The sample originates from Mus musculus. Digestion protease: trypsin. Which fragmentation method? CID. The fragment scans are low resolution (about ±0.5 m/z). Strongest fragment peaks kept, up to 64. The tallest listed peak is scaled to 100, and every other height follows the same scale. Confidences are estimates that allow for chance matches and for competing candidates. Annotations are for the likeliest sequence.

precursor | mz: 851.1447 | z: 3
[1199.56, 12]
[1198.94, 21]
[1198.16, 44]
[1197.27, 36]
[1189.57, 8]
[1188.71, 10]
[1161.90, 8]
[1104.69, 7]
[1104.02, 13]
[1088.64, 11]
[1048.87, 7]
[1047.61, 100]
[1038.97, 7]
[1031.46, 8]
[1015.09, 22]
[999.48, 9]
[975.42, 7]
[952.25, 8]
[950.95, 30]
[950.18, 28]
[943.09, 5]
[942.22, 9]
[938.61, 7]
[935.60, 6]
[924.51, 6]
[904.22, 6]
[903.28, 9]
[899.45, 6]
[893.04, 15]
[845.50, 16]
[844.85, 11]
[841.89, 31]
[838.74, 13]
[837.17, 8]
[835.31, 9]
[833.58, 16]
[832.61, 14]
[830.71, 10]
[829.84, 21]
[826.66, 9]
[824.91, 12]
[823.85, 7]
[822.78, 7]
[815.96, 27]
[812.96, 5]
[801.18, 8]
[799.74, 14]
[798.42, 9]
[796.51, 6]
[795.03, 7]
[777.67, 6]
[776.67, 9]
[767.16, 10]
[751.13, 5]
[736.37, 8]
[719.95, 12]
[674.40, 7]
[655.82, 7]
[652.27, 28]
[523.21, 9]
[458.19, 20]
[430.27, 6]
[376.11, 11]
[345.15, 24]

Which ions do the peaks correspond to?
b1 (345.15), y1 (376.11), a2 (430.27), b2 (458.19), y2 (523.21), y3 (652.27), y6 2+ (655.82), y7 2+ (719.95), y4 (767.16), b11 2+ (893.04), b12 2+ (950.95), b7 (999.48), b13 2+ (1015.09), y13 2+ (1047.61), b14 2+ (1088.64), y14 2+ (1104.02)

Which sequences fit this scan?
[TMT6plex]-DIPLSLMNQWK[TMT6plex]DEFK[TMT6plex] - near certain

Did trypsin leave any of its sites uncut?
No cut occurred after K11, so the count is 1.

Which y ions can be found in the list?
y1, y2, y3, y4, y6, y7, y13 and y14.